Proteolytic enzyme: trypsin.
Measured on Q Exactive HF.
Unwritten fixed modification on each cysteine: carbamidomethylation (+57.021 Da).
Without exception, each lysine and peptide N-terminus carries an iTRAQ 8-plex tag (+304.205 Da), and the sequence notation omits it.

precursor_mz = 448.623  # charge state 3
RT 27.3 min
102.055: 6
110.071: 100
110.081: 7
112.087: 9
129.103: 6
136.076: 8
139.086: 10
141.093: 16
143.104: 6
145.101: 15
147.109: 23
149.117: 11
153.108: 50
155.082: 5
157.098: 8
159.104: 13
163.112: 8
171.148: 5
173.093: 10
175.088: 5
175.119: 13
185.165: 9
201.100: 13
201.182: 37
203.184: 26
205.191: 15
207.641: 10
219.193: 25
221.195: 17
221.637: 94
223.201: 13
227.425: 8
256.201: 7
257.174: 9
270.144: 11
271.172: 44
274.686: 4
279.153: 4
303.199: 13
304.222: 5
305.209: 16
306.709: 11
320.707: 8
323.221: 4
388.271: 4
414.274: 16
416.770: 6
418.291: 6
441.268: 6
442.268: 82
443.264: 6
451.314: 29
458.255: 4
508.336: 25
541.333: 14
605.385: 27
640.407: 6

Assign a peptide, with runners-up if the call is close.
HVVVPGK (fairly confident)

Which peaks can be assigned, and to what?
451.314 [y1], 508.336 [y2], 605.385 [y3], 303.199 [y3^2], 442.268 [b1], 221.637 [b1^2], 541.333 [b2], 271.172 [b2^2], 640.407 [b3], 320.707 [b3^2], 414.274 [a1], 155.082 [internal PG], 110.071 [imm H], 305.209 [tag ion]

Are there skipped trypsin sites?
No site was missed.